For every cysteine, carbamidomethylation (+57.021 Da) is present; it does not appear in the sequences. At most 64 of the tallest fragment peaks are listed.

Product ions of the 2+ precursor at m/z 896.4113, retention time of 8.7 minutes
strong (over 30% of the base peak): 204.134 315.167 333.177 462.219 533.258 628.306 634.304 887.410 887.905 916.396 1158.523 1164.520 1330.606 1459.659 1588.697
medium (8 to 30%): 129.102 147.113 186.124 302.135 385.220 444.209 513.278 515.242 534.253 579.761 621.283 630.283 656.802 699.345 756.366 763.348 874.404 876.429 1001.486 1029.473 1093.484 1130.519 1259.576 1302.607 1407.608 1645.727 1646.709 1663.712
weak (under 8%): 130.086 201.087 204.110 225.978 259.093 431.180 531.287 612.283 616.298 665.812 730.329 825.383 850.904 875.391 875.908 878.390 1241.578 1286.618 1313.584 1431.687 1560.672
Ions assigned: 129.102 y1-H2O, 130.086 y1-NH3, 147.113 y1, 186.124 y2-H2O, 201.087 internal AE, 204.134 y2, 259.093 internal EE, 302.135 internal ETA, 315.167 y3-H2O, 333.177 y3, 385.220 b3, 431.180 internal ETAE, 444.209 y4-H2O, 462.219 y4, 513.278 b4, 515.242 b9++, 533.258 y5, 579.761 b10++, 616.298 y6-H2O, 621.283 b11-H2O++, 628.306 b5, 630.283 b11++, 634.304 y6, 656.802 b12-H2O++, 665.812 b12++, 699.345 b6, 730.329 b13++, 756.366 b7, 763.348 y7, 876.429 y8, 887.410 precursor-H2O++, 887.905 precursor-NH3++, 916.396 b8, 1001.486 a9, 1029.473 b9, 1093.484 y10, 1130.519 a10, 1158.523 b10, 1164.520 y11, 1259.576 b11, 1302.607 a12, 1313.584 b12-NH3, 1330.606 b12, 1407.608 y13, 1459.659 b13, 1588.697 b14, 1645.727 b15
Suggested sequence: RVEQDAGCLETAEEGK (99%)
Modified residues: only the fixed ones | Matched intensity: 91% | Backbone bonds with an ion: 13 of 15

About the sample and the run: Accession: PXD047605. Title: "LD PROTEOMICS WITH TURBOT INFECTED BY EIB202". Sampled organism(s): Scophthalmus maximus. The sample: material: liver lipid droplets; time: 48 hours post-injection; treatment: PBS injection (control). Protein cleavage by trypsin. The instrument was Q Exactive HF, and the fragmentation method was HCD.